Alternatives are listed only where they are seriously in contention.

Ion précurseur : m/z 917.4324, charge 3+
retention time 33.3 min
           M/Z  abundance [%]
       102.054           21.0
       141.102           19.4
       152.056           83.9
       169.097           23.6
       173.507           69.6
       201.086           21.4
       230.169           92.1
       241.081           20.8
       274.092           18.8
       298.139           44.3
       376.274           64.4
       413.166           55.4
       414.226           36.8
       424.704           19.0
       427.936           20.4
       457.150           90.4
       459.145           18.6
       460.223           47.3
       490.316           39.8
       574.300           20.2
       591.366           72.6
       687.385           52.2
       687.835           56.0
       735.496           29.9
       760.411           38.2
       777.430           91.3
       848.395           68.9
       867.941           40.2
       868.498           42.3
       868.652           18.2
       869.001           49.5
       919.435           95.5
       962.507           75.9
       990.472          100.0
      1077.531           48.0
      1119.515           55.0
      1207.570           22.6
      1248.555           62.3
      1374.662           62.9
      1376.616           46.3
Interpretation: [+229.1629]-EQ[+0.9840]SIC[+57.0215]AAEEQPAEDGQGETNK[+229.1629] (confidence 50%) or another sequence or form (confidence 50%)
Observed mass: 2749.275 Da
Peak labels:
| m/z | ion |
|---|---|
| 102.05 | imm. E |
| 141.10 | internal PA-CO |
| 169.10 | internal PA |
| 201.09 | internal AE |
| 230.17 | whole tag |
| 298.14 | internal PAE |
| 376.27 | y(1)+ |
| 413.17 | internal PAED |
| 490.32 | y(2)+ |
| 591.37 | y(3)+ |
| 687.84 | y(11)++ |
| 777.43 | y(5)+ |
| 848.40 | b(5)+ |
| 919.44 | b(6)+ |
| 962.51 | y(7)+ |
| 990.47 | b(7)+ |
| 1077.53 | y(8)+ |
| 1119.52 | b(8)+ |
| 1248.56 | b(9)+ |
| 1374.66 | y(11)+ |
| 1376.62 | b(10)+ |

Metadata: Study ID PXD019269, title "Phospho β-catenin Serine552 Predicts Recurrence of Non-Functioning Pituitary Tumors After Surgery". Taxon: Homo sapiens. Sample details: material: pituitary tumour tissue; clinical group: non-functioning pituitary tumour; extract: TiO2 phosphopeptide enrichment; tmt channels: non-invasive/non-recurrent (126), invasive (127, 129), recurrent (130); fraction: bRPLC fraction 3. Digestion protease: trypsin. Instrument and fragmentation method: LTQ Orbitrap, HCD.